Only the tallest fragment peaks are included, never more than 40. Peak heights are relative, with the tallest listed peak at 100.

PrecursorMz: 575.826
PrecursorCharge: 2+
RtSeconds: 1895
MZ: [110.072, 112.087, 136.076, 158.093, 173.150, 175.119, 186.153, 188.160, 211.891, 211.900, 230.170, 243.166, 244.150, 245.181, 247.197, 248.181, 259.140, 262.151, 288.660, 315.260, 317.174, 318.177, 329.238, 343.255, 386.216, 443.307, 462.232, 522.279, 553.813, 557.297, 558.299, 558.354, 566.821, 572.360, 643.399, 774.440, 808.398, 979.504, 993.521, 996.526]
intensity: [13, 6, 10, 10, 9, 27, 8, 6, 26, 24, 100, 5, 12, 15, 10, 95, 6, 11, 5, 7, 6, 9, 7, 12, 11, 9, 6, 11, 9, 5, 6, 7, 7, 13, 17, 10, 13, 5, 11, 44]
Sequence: [TMT6plex]-LGTAAMTTR [99%]
Modified residues: a TMT 6/10/11-plex tag on the N-terminus
Elemental formula: C45[13C]4H88N13[15N]O15S
Intensity explained: 37%
Bond coverage: 5 of 8
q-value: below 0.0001
Order taken from the database: G2-A4
Fragment ions:
  230.170 whole tag
  175.119 y1
  643.399 b5
  572.360 b4
  808.398 y8
  343.255 b1
  158.093 y1-NH3
  774.440 b6
  315.260 a1
  566.821 precursor-H2O^2
  259.140 y2-NH3
  112.087 imm(R-NH3)

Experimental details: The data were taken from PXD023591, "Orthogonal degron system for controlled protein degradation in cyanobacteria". Origin (species): Synechococcus elongatus PCC 7942 = FACHB-805. Experimental condition: strain: PCC 7942; method: TMT labelling, nanoLC-MS/MS Q Exactive HF-X, HCD DDA; mixed conditions: uninduced, 2 h induced, 4 h induced degron system (3 replicates each). Cleaved with trypsin.